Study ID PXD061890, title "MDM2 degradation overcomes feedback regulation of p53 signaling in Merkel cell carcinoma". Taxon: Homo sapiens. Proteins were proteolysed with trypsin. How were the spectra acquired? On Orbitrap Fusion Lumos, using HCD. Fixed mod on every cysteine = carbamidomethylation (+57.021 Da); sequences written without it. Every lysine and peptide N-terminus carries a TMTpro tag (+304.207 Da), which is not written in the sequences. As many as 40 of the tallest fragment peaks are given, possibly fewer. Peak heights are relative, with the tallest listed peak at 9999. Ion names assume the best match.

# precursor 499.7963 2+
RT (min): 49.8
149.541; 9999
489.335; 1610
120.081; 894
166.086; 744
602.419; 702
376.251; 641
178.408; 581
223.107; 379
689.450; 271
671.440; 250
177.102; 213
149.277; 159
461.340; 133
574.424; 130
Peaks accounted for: [(166.086, "y1"), (376.251, "b1"), (489.335, "b2"), (602.419, "b3"), (689.450, "b4"), (671.440, "b4-H2O"), (461.340, "a2"), (574.424, "a3"), (120.081, "immonium F")]
Sequences that fit:
1) ALLSGSF, 99%
Modifications: only the fixed ones; Molecular formula: C40[13C]7H76N8[15N]2O13; Calculated mass: 997.5769 Da; Share of listed intensity explained: 32%; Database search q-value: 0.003; Organism: Homo sapiens; Order not fixed by the main ion series: G5-S6